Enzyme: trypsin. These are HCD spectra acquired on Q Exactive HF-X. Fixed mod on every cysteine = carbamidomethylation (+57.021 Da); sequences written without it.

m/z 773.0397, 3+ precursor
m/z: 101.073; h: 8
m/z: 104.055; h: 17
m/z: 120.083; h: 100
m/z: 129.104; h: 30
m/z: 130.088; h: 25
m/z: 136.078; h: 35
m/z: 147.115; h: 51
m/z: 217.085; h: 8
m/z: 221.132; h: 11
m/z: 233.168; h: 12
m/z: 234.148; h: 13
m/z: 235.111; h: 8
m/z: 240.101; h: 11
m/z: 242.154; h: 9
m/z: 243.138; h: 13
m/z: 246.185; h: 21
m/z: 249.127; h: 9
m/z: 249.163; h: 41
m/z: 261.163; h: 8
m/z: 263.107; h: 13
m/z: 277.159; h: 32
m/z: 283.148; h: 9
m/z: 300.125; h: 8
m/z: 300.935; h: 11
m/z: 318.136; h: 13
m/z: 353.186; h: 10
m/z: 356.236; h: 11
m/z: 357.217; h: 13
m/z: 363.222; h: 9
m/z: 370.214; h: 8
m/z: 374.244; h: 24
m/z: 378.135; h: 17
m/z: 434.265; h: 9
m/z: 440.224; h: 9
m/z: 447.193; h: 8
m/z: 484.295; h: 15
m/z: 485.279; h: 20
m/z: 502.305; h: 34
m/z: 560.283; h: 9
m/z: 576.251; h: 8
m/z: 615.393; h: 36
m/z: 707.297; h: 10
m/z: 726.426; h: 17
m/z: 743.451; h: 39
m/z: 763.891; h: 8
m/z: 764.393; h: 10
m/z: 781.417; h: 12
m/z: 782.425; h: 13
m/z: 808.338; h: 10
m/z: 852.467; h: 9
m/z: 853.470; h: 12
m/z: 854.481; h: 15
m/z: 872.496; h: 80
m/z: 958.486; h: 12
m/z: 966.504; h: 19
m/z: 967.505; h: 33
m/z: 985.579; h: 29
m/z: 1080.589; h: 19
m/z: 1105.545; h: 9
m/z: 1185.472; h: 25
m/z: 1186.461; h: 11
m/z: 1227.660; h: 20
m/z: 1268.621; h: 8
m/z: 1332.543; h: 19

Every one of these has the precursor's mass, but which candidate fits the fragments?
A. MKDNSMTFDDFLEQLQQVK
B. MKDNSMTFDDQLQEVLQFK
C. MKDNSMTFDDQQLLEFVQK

A, which is MKDNSMTFDDFLEQLQQVK. The counts of b and y ions that match are 13 for A, 5 for B and 6 for C.

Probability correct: 90%
Ions assigned: 147.115 is y1 +K, 246.185 is y2 +V, 374.244 is y3 +Q, 502.305 is y4 +Q, 615.393 is y5 +L, 743.451 is y6 +Q, 872.496 is y7 +E, 985.579 is y8 +L, 576.251 is b5, 707.297 is b6 +M, 808.338 is b7 +T, 1185.472 is b10 +FDD, 1332.543 is b11 +F, 129.104 is y1-H2O, 130.088 is y1-NH3, 356.236 is y3-H2O, 357.217 is y3-NH3, 484.295 is y4-H2O, 485.279 is y4-NH3, 726.426 is y6-NH3, 854.481 is y7-H2O, 221.132 is int. TF-CO, 233.168 is int. FL-CO, 235.111 is int. FD-CO, 242.154 is int. QL, 243.138 is int. LE, 249.127 is int. TF, 261.163 is int. FL, 263.107 is int. FD, 370.214 is int. QLQ, 378.135 is int. FDD, 101.073 is Imm-Q, 104.055 is Imm-M, 120.083 is Imm-F